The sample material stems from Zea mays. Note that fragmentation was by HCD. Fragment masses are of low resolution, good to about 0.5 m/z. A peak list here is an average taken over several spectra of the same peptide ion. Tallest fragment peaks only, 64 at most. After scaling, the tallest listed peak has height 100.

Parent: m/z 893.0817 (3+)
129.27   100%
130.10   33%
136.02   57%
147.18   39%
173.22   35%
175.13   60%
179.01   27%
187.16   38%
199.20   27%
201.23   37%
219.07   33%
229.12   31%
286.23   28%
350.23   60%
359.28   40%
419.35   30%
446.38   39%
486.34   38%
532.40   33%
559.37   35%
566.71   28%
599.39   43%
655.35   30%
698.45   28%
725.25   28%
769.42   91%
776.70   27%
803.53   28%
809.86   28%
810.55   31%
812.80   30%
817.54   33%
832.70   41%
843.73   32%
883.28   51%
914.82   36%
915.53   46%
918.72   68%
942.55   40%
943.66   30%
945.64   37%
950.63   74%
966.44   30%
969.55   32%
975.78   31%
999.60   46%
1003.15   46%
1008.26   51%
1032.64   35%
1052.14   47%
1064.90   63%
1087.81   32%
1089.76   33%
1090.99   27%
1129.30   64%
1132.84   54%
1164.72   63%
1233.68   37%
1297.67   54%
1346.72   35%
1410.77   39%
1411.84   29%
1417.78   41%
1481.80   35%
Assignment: AM(+15.99)MAELDAPLHALGFEM(+15.99)EELSPSR
P(correct): 80%
Other possibilities: AMM(+15.99)AELDAPLHALGFEM(+15.99)EELSPSR (prob. 15%)
The doubt is over which residue is modified.
What each peak is (top candidate):
m/z 175.13: y1
m/z 219.07: b2
m/z 350.23: b3
m/z 359.28: y3
m/z 446.38: y4
m/z 559.37: y5
m/z 776.70: y21+++
m/z 809.86: y14++
m/z 817.54: y7
m/z 950.63: y17++
m/z 1008.26: y18++
m/z 1064.90: y19++
m/z 1129.30: y20++
m/z 1164.72: y21++
m/z 1297.67: y11
m/z 1410.77: y12
m/z 1411.84: y12 isotope
m/z 1481.80: y13